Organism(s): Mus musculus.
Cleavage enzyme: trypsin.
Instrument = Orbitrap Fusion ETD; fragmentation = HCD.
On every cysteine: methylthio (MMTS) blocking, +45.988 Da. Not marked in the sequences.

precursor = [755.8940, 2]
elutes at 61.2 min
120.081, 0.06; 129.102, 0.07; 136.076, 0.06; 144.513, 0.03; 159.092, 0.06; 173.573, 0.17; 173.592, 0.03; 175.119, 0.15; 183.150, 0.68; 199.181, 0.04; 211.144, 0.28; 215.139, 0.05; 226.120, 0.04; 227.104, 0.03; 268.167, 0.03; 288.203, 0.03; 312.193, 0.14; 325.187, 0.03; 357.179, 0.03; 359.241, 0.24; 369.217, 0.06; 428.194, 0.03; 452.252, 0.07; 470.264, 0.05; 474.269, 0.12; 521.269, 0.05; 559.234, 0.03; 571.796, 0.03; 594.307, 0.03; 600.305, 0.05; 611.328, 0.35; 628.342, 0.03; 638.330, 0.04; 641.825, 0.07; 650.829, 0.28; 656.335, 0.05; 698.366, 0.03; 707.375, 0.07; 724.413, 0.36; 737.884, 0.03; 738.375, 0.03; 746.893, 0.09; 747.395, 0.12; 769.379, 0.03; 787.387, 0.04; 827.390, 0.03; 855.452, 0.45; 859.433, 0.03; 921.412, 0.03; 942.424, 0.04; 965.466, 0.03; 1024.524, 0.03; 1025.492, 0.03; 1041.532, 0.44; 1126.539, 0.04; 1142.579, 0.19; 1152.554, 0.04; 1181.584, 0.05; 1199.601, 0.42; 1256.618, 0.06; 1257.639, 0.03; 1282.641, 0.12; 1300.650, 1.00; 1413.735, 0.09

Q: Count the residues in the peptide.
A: Peptide length = 13 residues.

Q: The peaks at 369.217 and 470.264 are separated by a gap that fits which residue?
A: Measured gap 101.047 versus residue mass 101.048: a match to threonine (T).

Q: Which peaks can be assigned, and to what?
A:
mz,ion
175.119,y1
288.203,y2
359.241,y3
474.269,y4
611.328,y5
724.413,y6
855.452,y7
1041.532,y8
521.269,y8^2+
1142.579,y9
571.796,y9^2+
1199.601,y10
600.305,y10^2+
1300.650,y11
650.829,y11^2+
1413.735,y12
707.375,y12^2+
211.144,b2
312.193,b3
369.217,b4
470.264,b5
787.387,b7
1152.554,b10
594.307,y5-17
1181.584,y10-18
1282.641,y11-18
641.825,y11-18^2+
698.366,y12-18^2+
452.252,b5-18
638.330,b6-18
769.379,b7-18
183.150,a2
746.893,p-18^2+
215.139,internal IT
159.092,immonium W
747.395,p-18^2+ isotope

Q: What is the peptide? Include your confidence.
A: PITGTWMLHDAIR (99%)

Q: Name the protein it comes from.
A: Uncharacterized protein (Gm5570, Q3UYE3), residues 77 to 89.

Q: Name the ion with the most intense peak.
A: At m/z 1300.650: y11, corresponding to the last 11 residues (TGTWMLHDAIR), charge 1+.

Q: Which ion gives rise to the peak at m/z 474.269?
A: m/z 474.269 = y4; the last 4 residues (DAIR), charge 1+.

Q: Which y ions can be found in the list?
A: y1, y2, y3, y4, y5, y6, y7, y8, y9, y10, y11 and y12.